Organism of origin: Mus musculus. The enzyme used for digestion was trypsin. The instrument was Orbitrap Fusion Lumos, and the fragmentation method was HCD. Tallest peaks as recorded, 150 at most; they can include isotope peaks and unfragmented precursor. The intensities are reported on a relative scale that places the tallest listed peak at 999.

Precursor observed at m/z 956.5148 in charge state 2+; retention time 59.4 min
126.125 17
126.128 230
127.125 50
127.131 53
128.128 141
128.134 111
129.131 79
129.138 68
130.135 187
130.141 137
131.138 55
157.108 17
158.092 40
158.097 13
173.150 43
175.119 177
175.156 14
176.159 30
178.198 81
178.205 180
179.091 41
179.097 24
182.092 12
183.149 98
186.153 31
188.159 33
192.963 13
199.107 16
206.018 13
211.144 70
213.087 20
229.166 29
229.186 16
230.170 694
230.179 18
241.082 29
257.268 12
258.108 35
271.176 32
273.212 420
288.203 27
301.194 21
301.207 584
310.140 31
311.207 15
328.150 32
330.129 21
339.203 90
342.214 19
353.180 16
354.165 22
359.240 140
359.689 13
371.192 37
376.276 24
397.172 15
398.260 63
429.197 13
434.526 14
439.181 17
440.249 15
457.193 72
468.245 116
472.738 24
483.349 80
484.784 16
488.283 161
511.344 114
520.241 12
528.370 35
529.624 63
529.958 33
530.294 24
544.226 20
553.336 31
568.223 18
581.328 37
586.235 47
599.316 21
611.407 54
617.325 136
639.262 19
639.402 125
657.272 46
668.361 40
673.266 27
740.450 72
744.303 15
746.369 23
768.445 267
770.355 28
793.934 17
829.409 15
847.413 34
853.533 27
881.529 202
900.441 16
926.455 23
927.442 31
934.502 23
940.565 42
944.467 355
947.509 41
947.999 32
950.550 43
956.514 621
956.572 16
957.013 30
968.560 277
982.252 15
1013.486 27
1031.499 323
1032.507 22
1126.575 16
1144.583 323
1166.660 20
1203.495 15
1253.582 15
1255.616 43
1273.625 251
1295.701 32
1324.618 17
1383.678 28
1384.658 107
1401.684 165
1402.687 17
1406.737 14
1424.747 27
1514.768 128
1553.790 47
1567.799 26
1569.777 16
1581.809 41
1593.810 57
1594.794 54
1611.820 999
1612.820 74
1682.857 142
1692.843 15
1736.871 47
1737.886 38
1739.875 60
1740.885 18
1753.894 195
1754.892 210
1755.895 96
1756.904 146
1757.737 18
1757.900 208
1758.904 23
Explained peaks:
175.12  y1 +R
288.20  y2 +L
359.24  y3 +A
488.28  y4 +E
617.33  y5 +E
746.37  y6 +E
847.41  y7 +T
944.47  y8 +P
472.74  y8^2
1031.50  y9 +S
1144.58  y10 +L
1273.63  y11 +E
1401.68  y12 +Q
1514.77  y13 +L
1611.82  y14 +P
301.21  b1 +(tmt)-A
398.26  b2 +P
511.34  b3 +L
639.40  b4 +Q
768.45  b5 +E
881.53  b6 +L
968.56  b7 +S
1166.66  b9 +PT
1295.70  b10 +E
1424.75  b11 +E
1553.79  b12 +E
157.11  y1-H2O
158.09  y1-NH3
271.18  y2-NH3
342.21  y3-NH3
599.32  y5-H2O
829.41  y7-H2O
926.46  y8-H2O
927.44  y8-NH3
1013.49  y9-H2O
1126.58  y10-H2O
1255.62  y11-H2O
1383.68  y12-H2O
1384.66  y12-NH3
1593.81  y14-H2O
1594.79  y14-NH3
950.55  b7-H2O
1406.74  b11-H2O
273.21  a1
483.35  a3
611.41  a4
740.45  a5
853.53  a6
940.57  a7
947.51  parent-H2O^2
948.00  parent-NH3^2
956.51  parent^2
183.15  internal-PL-CO
199.11  internal-PT
211.14  internal-PL
258.11  internal-QE
310.14  internal-PTE-H2O
328.15  internal-PTE
330.13  internal-EEA
339.20  internal-PLQ
353.18  internal-LQE-H2O
371.19  internal-LQE
457.19  internal-PTEE
468.25  internal-PLQE
581.33  internal-PLQEL
586.24  internal-PTEEE
657.27  internal-PTEEEA
668.36  internal-PLQELS
230.17  whole tag
126.13  reporter
126.13  reporter
127.13  reporter
127.13  reporter
128.13  reporter
128.13  reporter
129.13  reporter
129.14  reporter
130.14  reporter
130.14  reporter
131.14  reporter
957.01  parent^2 iso1
1032.51  y9 iso1
1402.69  y12 iso1
1612.82  y14 iso1
Assignment: (tmt)-APLQELSPTEEEALR
Reliability: secure, 99%
Other contenders: none
Calculated monoisotopic mass: 1911.0152 Da
Precursor mass error: -0.1 ppm
Share of listed intensity explained: 79%
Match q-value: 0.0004